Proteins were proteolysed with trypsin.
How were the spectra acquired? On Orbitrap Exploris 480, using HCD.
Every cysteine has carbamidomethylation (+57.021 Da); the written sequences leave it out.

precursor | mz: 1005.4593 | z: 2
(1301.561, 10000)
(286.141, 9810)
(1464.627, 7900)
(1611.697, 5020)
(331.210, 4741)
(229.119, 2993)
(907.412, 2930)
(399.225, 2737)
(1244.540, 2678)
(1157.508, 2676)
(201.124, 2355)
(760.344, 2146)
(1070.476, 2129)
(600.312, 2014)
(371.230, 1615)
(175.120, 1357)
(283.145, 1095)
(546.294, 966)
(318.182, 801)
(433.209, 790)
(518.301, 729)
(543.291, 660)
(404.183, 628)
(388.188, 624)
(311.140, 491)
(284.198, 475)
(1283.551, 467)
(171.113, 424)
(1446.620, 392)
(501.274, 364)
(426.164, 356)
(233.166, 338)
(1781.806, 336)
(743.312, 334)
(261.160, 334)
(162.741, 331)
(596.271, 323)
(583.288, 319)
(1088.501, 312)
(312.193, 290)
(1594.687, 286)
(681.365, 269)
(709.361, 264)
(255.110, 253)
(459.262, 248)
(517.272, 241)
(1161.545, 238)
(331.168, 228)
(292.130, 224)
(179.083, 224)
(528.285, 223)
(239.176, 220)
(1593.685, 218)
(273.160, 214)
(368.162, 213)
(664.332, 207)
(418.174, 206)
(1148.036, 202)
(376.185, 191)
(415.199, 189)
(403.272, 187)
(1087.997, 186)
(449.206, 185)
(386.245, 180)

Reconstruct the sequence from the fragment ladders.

The precursor, m/z 1005.4593 with charge state 2+, has neutral mass 2008.904 Da.

From the C-terminus, the y series, with water plus one proton (19.018) as its origin:
y1 175.120: +156.102 = R
y 331.210: +156.090 = perhaps R, or G + V (order unknown)
y 543.291: +212.081 = perhaps D + P (order unknown)
y 600.312: +57.021 = G
y 760.344: +160.032 = C(+57.02)
y 907.412: +147.068 = F
y 1070.476: +163.064 = Y
y 1157.508: +87.032 = S
y 1244.540: +87.032 = S
y 1301.561: +57.021 = G
y 1464.627: +163.066 = Y
y 1611.697: +147.070 = F
y 1781.806: +170.109 = perhaps A + V, or G + L/I (order unknown)
Between the last y ion and the whole peptide (MH+): 228.11 = perhaps D + L/I, or E + V, or M + P, or N + N (order unknown)

The b ladder begins at 1.007 (a proton) and is read from the N-terminus:
b2 229.119: +228.112 = perhaps D + L/I, or E + V, or M + P (order unknown)
b3 286.141: +57.022 = G
b4 399.225: +113.084 = L/I
b5 546.294: +147.069 = F
b6 709.361: +163.067 = Y

From these steps alone: {228.112}GLFYGSSYFCG{212.081}{156.090}R. I and L are not distinguished.

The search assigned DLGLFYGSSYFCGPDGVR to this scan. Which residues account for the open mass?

228.112: DL, 228.111 by calculation
212.081: PD, 212.080 by calculation
156.090: GV, 156.090 by calculation
Total: 2008.899 Da calculated, 2008.904 Da from the precursor.

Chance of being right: 0.99
Marked peaks: int(LG) (171.113) | y1 (175.120) | a2 (201.124) | b2 (229.119) | int(LF-CO) (233.166) | int(LF) (261.160) | int(FY-CO) (283.145) | int(LGL) (284.198) | b3 (286.141) | int(FY) (311.140) | int(GLF) (318.182) | y3 (331.210) | int(FYG) (368.162) | a4 (371.230) | b4 (399.225) | a5 (518.301) | b5-H2O (528.285) | y5 (543.291) | b5 (546.294) | y6-NH3 (583.288) | y6 (600.312) | a6 (681.365) | b6 (709.361) | y7-NH3 (743.312) | y7 (760.344) | y8 (907.412) | y9 (1070.476) | y10 (1157.508) | y11 (1244.540) | y12-H2O (1283.551) | y12 (1301.561) | y13-H2O (1446.620) | y13 (1464.627) | y14-H2O (1593.685) | y14-H2O 13C (1594.687) | y14 (1611.697) | y16 (1781.806)